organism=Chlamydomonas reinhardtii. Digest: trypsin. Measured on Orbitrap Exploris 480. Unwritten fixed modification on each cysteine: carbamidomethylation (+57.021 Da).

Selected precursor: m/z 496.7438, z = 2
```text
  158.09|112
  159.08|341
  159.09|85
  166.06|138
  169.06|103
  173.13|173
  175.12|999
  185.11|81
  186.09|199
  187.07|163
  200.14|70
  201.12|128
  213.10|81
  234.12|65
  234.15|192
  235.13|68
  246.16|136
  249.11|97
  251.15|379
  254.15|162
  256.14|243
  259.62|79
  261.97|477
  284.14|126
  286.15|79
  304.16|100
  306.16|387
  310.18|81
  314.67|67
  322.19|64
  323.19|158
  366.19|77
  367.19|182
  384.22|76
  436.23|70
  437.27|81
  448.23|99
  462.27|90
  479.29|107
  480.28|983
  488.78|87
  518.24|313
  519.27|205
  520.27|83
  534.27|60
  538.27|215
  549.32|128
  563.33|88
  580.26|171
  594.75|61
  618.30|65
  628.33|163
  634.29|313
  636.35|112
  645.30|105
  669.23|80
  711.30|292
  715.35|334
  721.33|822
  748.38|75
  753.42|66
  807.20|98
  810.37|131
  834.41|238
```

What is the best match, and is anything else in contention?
{"ASLSDAWSR": 0.99}

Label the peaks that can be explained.
* 175.12 = y1
* 448.23 = y3
* 519.27 = y4
* 634.29 = y5
* 721.33 = y6
* 834.41 = y7
* 159.08 = b2
* 158.09 = y1-NH3
* 254.15 = b3-H2O
* 159.09 = imm W

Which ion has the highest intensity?
The identity of the m/z 175.12 peak is y1: the last residue (R), charge 1+.